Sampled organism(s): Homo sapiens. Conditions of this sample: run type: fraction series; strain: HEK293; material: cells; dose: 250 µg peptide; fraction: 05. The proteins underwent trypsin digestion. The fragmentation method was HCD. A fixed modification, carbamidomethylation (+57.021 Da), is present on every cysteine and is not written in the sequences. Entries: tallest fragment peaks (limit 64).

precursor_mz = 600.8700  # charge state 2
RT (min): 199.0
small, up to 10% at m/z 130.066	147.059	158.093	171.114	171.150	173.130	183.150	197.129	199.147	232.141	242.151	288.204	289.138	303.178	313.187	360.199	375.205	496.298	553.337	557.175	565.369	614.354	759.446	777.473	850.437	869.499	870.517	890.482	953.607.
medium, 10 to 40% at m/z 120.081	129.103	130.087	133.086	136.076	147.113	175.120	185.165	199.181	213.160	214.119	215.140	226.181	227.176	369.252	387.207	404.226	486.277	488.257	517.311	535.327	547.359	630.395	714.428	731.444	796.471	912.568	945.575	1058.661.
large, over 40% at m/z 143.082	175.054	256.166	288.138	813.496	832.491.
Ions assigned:
y1 +R 175.120
y2 +G 232.141
y3 +A 303.178
y4 +T 404.226
y5 +I 517.311
y6 +L 630.395
y7 +T 731.444
y8 +T 832.491
y9 +I 945.575
y10 +L 1058.661
b1 +[Carbamyl]-V 143.082
b2 +L 256.166
b3 +I 369.252
y1-NH3 158.093
b5-H2O 553.337
internal-IT-H2O 197.129
internal-LI-CO 199.181
internal-IT 215.140
internal-LI 227.176
Suggested sequence: [Carbamyl]-VLITTLITAGR
How sure: 0.99
Modifications: carbamylation on the N-terminus
Elemental formula: C53H97N15O16
Monoisotopic mass: 1199.7238 Da
Precursor error: +1.4 ppm
Source protein: Helicase MOV-10 (MOV10, Q9HCE1)
Residues: 618-628
Order taken from the database: none